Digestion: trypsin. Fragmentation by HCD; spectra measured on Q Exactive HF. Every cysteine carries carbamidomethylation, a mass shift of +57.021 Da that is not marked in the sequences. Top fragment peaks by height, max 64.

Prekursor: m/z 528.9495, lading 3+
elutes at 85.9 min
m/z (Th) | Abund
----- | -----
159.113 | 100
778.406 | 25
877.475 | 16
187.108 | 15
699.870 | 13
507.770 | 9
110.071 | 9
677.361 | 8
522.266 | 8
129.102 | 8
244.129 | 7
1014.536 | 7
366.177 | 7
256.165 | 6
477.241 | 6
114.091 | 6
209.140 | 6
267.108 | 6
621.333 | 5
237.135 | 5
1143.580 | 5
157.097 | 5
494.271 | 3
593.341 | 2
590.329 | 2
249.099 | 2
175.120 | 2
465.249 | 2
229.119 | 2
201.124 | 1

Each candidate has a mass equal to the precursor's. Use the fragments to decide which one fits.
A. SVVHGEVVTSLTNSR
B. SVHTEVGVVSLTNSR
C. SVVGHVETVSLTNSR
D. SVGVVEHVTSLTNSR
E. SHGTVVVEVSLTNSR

Result: D, SVGVVEHVTSLTNSR. Per candidate, the matched b and y ions number 8 for A, 6 for B, 7 for C, 12 for D and 4 for E.

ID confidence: 99%
Interpreted peaks:
- Imm-H, 110.071
- int. VG-CO, 129.102
- int. VG, 157.097
- a2, 159.113
- y1, 175.120
- b2, 187.108
- int. VT, 201.124
- int. HV-CO, 209.140
- int. VE, 229.119
- int. HV, 237.135
- b3, 244.129
- int. EH-H2O, 249.099
- int. VGV, 256.165
- int. EH, 267.108
- int. VEH, 366.177
- int. VVEH, 465.249
- y4, 477.241
- y9^2, 507.770
- y5, 590.329
- y6, 677.361
- y13^2, 699.870
- y7, 778.406
- y8, 877.475
- y9, 1014.536
- y10, 1143.580